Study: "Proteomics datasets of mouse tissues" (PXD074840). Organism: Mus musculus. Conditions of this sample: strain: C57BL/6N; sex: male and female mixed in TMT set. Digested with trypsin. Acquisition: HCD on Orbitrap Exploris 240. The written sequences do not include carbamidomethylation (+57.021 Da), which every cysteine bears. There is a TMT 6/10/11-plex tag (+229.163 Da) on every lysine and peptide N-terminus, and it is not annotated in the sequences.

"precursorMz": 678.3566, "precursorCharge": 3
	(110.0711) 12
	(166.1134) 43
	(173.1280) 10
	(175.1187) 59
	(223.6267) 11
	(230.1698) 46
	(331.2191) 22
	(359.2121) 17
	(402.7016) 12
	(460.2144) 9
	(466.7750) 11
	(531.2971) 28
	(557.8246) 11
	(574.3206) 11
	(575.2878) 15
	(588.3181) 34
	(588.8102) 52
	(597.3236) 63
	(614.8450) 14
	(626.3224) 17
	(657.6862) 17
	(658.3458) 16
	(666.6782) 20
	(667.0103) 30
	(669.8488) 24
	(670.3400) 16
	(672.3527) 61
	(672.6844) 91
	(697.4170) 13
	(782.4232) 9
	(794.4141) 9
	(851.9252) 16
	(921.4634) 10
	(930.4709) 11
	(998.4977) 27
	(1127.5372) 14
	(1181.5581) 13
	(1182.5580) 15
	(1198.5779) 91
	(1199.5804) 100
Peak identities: 175.1187 is y1+ +R; 331.2191 is y2+ +R; 166.1134 is y2++; 223.6267 is y3++ +N[+0.9840]; 575.2878 is y4+ +E; 460.2144 is y7++ +NTE; 557.8246 is b8++; 614.8450 is b9++ +N; 794.4141 is b12++ +TEE; 851.9252 is b13++ +N[+0.9840]; 697.4170 is b4-NH3+; 921.4634 is b14-NH3++; 672.3527 is parent-H2O+++; 672.6844 is parent-NH3+++; 230.1698 is whole tag
Shortlist:
* RLQSIGTENTEEN[+0.9840]RR (confidence 70%)